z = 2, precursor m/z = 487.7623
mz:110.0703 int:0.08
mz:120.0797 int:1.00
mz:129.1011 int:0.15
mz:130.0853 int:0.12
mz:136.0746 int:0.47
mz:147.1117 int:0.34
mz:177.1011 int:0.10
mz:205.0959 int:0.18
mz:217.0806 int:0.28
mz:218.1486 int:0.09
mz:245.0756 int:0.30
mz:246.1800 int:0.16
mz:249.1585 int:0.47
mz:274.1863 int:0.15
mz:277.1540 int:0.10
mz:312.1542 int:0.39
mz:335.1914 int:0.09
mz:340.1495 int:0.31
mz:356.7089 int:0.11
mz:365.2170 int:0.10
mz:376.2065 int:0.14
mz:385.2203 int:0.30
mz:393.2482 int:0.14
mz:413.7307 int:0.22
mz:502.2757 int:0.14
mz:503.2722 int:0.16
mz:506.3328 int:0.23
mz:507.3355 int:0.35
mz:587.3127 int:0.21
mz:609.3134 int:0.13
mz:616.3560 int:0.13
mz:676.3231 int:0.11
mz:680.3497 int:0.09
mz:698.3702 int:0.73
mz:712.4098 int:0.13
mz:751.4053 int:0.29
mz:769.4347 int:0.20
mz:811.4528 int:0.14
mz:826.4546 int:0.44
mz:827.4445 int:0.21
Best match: FGGPLHFAK selected as M+1
Posterior probability: 90%
Theoretical neutral mass: 972.5181 Da | Matched intensity: 40% | Observed mass: 973.510 Da (M+1 peak)
Matched peaks:
mz:110.0703 int:0.08 = immonium H
mz:120.0797 int:1.00 = immonium F
mz:129.1011 int:0.15 = y1-H2O
mz:130.0853 int:0.12 = y1-NH3
mz:136.0746 int:0.47 = ?
mz:147.1117 int:0.34 = y1
mz:177.1011 int:0.10 = a2
mz:205.0959 int:0.18 = b2
mz:217.0806 int:0.28 = ?
mz:218.1486 int:0.09 = y2
mz:245.0756 int:0.30 = ?
mz:246.1800 int:0.16 = ?
mz:249.1585 int:0.47 = ?
mz:274.1863 int:0.15 = ?
mz:277.1540 int:0.10 = ?
mz:312.1542 int:0.39 = ?
mz:335.1914 int:0.09 = ?
mz:340.1495 int:0.31 = ?
mz:356.7089 int:0.11 = y6^2
mz:365.2170 int:0.10 = y3
mz:376.2065 int:0.14 = ?
mz:385.2203 int:0.30 = y7^2
mz:393.2482 int:0.14 = ?
mz:413.7307 int:0.22 = y8^2
mz:502.2757 int:0.14 = y4
mz:503.2722 int:0.16 = ?
mz:506.3328 int:0.23 = ?
mz:507.3355 int:0.35 = ?
mz:587.3127 int:0.21 = ?
mz:609.3134 int:0.13 = b6
mz:616.3560 int:0.13 = ?
mz:676.3231 int:0.11 = ?
mz:680.3497 int:0.09 = ?
mz:698.3702 int:0.73 = ?
mz:712.4098 int:0.13 = y6
mz:751.4053 int:0.29 = ?
mz:769.4347 int:0.20 = y7
mz:811.4528 int:0.14 = ?
mz:826.4546 int:0.44 = y8
mz:827.4445 int:0.21 = ?

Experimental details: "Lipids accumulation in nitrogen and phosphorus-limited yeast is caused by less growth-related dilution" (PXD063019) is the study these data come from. The study's record names Yarrowia lipolytica and Rhodotorula toruloides. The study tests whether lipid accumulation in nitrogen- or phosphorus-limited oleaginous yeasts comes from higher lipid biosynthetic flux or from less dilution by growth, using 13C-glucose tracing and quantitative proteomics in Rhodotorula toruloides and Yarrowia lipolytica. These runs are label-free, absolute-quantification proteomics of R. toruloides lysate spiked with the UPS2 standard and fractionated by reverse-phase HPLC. Sample details: strain: IFO0880; material: cells; method: label-free data-dependent acquisition, Orbitrap Fusion Lumos. Digestion was done with trypsin. Precursor fragmentation: HCD.